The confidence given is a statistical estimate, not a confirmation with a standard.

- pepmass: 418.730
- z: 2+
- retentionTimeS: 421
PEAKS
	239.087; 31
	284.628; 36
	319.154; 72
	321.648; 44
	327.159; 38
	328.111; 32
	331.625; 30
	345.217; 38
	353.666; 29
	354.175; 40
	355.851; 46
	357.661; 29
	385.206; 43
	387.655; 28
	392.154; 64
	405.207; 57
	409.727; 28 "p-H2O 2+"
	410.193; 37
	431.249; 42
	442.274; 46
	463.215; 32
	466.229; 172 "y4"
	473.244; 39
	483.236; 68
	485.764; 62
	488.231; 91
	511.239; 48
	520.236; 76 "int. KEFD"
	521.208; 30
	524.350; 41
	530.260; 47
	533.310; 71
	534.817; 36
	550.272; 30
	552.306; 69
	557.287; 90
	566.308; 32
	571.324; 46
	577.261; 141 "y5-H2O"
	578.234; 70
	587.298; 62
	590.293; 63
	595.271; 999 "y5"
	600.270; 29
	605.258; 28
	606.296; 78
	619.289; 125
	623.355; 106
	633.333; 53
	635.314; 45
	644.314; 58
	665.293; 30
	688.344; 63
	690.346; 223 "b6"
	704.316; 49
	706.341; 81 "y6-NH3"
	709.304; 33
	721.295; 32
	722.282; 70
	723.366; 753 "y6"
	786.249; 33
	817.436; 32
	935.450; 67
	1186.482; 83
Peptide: LKEFDGK (very high, 99%)
Modified residues: none
Explained intensity: 47%
Backbone bonds with an ion: 4 of 6
Peptide ends: one end was not made by the enzyme

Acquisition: The sample material stems from Sus scrofa domesticus. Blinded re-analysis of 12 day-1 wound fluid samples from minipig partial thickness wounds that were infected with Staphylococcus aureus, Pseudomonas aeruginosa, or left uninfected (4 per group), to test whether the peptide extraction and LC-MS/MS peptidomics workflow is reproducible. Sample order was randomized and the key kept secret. The sample: material: wound fluid from dressing; time: 24 hours post infection (day 1); extract: endogenous peptides (30 kDa filtrate). The proteins underwent trypsin digestion. The instrument was timsTOF HT.